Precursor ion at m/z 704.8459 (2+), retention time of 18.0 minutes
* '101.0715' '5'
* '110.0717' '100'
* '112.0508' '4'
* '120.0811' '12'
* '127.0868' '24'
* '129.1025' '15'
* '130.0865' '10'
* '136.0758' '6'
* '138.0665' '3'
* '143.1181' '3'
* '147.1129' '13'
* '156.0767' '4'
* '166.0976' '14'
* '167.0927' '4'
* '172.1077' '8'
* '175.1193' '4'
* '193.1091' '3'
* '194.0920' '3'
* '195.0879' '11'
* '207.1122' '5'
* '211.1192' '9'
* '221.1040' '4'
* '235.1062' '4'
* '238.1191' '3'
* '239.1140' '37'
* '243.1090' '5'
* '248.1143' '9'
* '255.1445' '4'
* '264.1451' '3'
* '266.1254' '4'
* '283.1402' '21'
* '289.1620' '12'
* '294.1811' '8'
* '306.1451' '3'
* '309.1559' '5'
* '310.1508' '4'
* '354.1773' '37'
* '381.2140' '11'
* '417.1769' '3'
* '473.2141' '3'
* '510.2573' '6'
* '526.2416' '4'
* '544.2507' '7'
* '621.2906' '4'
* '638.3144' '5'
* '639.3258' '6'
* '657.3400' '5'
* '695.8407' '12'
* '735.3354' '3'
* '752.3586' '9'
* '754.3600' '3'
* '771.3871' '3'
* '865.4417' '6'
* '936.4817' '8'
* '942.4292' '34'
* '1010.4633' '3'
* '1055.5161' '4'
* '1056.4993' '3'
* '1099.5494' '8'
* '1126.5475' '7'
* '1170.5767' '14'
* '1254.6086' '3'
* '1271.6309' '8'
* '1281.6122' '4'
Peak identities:
  147.1129 y1
  294.1811 y2
  381.2140 y3
  510.2573 y4
  638.3144 y5
  752.3586 y6
  865.4417 y7
  936.4817 y8
  1099.5494 y9
  1170.5767 y10
  1271.6309 y11
  239.1140 b2
  310.1508 b3
  473.2141 b4
  544.2507 b5
  657.3400 b6
  771.3871 b7
  129.1025 y1-H2O
  130.0865 y1-NH3
  621.2906 y5-NH3
  735.3354 y6-NH3
  1254.6086 y11-NH3
  221.1040 b2-H2O
  526.2416 b5-H2O
  639.3258 b6-H2O
  754.3600 b7-NH3
  1010.4633 b9-H2O
  211.1192 a2
  695.8407 parent-H2O++
  207.1122 int. AY-CO
  235.1062 int. AY
  243.1090 int. NQ
  306.1451 int. AYA
  101.0715 Q immonium
  110.0717 H immonium
  120.0811 F immonium
  136.0758 Y immonium
Likeliest peptide: HTAYALNQESFK (near certain, 99%)
PTMs: none; Intensity explained: 61%; Backbone bonds with an ion: 11 of 11

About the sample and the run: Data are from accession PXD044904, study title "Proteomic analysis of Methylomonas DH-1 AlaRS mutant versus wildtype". The sample was sourced from Methylomonas sp. Proteins were proteolysed with trypsin. Mass spectrometer: Q Exactive Plus. Fragmentation method: HCD.